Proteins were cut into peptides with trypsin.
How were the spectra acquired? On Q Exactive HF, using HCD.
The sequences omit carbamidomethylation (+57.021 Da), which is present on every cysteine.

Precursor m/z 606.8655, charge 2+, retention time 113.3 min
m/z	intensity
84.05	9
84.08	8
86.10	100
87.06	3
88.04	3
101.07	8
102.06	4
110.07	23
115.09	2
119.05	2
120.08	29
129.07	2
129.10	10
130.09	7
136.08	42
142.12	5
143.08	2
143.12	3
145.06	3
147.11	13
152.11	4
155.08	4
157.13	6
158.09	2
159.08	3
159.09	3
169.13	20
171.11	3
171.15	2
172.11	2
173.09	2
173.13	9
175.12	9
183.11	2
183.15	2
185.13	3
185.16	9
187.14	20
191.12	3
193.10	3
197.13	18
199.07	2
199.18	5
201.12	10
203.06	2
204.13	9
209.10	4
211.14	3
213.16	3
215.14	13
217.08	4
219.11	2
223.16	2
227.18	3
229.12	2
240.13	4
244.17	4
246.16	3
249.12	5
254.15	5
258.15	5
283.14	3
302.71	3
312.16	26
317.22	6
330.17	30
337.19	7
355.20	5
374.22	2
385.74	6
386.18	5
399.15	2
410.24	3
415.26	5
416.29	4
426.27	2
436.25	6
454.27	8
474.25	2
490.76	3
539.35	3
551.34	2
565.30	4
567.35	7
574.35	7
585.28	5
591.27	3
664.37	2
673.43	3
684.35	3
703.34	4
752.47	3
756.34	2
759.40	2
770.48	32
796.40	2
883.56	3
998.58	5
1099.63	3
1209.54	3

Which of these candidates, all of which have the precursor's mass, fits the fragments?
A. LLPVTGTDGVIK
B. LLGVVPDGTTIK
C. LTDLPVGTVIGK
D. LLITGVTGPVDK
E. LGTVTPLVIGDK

C. How many b and y ions does each candidate match? 4 for A, 3 for B, 13 for C, 3 for D and 3 for E.

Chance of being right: 99%
Peak annotations:
ion	m/z
y1 +K	147.11
y2 +G	204.13
y3 +I	317.22
y4 +V	416.29
y6 +GT	574.35
y7 +V	673.43
y8 +P	770.48
y8²⁺	385.74
y9 +L	883.56
y10 +D	998.58
y11 +T	1099.63
b2 +LT	215.14
b3 +D	330.17
y1-H2O	129.10
y1-NH3	130.09
y8-H2O	752.47
b2-H2O	197.13
b3-H2O	312.16
a2	187.14
int(IG-CO)	143.12
int(GT)	159.08
int(IG)	171.11
int(TV-CO)	173.13
int(TV-H2O)	183.11
int(LP-CO)	183.15
int(VI-CO)	185.16
int(TD-H2O)	199.07
int(TV)	201.12
int(LP)	211.14
int(VI)	213.16
int(TD)	217.08
int(DL)	229.12
int(VGT-H2O)	240.13
int(PVG)	254.15
int(VGT)	258.15
int(PVGT)	355.20
int(PVGTV)	454.27
int(PVGTVI)	567.35
immonium K-NH3	84.08
immonium L/I	86.10
immonium D	88.04